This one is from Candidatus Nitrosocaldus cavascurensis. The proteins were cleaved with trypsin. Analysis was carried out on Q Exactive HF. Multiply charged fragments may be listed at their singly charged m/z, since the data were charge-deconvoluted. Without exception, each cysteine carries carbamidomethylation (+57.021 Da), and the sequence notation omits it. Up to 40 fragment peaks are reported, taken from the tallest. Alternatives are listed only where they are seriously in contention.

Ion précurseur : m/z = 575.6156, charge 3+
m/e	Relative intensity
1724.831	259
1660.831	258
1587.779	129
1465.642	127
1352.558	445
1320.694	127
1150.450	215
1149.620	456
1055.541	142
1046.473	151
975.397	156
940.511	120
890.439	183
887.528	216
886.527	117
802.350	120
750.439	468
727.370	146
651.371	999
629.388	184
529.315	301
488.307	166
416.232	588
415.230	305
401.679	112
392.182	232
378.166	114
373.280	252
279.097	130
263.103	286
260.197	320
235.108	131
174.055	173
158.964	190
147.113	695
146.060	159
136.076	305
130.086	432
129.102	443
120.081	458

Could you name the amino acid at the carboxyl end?
It is lysine (K).

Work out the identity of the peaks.
147.113 (y1); 260.197 (y2); 373.280 (y3); 488.307 (y4); 651.371 (y5); 750.439 (y6); 940.511 (y7); 1055.541 (y8); 1320.694 (y10); 975.397 (b7); 1352.558 (b10); 1465.642 (b11); 129.102 (y1-18); 130.086 (y1-17); 1724.831 (parent); 279.097 (internal YD); 378.166 (internal VYD); 392.182 (internal YDL); 136.076 (immonium Y)

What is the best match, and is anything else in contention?
M[+15.9949]EQHKDW[+3.9949]VYDLIK
Certainty: 0.85

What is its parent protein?
Hsp20/alpha crystallin family protein (NCAV_1122, A0A2K5ARS2), residues 78 to 90.

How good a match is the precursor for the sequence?
Taking 575.6153 as the calculated m/z, the error equals +0.6 ppm.

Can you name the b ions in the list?
b7, b10 and b11.

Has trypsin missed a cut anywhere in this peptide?
1 missed: after K5.